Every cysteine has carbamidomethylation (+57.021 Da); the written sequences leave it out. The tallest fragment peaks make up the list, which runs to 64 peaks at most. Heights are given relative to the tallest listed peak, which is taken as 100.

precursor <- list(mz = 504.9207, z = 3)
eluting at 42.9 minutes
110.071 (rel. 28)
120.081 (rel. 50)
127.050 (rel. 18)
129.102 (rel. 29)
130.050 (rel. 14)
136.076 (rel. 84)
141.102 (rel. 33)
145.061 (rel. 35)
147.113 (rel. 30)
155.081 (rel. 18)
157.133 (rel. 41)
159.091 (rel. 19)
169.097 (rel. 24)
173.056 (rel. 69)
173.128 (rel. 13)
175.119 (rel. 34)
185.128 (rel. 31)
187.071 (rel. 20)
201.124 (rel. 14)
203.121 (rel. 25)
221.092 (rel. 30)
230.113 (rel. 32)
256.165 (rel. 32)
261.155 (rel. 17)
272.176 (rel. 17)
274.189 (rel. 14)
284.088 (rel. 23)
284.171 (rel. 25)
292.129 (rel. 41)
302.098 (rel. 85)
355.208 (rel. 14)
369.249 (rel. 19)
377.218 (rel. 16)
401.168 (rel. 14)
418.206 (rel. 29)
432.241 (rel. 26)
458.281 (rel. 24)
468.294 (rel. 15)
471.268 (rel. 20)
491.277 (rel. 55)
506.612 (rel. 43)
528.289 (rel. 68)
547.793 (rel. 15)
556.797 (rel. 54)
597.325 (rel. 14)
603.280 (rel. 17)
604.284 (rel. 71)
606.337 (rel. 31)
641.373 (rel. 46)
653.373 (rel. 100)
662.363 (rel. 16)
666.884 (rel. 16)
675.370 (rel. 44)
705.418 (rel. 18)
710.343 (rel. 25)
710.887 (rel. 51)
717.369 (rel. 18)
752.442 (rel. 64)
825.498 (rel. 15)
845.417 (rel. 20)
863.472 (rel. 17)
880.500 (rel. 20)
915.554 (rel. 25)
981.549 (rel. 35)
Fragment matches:
ion	m/z
y1 +K	147.113
y2 +H	284.171
y3 +A	355.208
y4 +L	468.294
y6 +GQ	653.373
y7 +V	752.442
y8 +Q	880.500
y9 +T	981.549
y9^2	491.277
y10^2 +M	556.797
y11^2 +V	606.337
b2 +DG	173.056
b3 +E	302.098
b4 +V	401.168
y1-H2O	129.102
y8-NH3	863.472
y8-NH3^2	432.241
y10-H2O^2	547.793
y11-H2O^2	597.325
b3-H2O	284.088
a2	145.061
immonium H	110.071
Peptide: DGEVMTQVGQLAHK 99%
Formula: C63H105N19O22S
Calculated mass: 1511.7402 Da
Precursor mass error: +0.0 ppm
Explained intensity: 40%
Bonds covered: 11 of 13
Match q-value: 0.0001
From protein: Sll1640 protein (sll1640, P73046)
Residues: 83-96

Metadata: The biological source of the sample is Synechocystis sp. PCC 6803 substr. GT-S. Sample conditions: treatment: BS3 chemical cross-linking. The protein sample was treated with trypsin for digestion. The mass spectrometer was Q Exactive HF.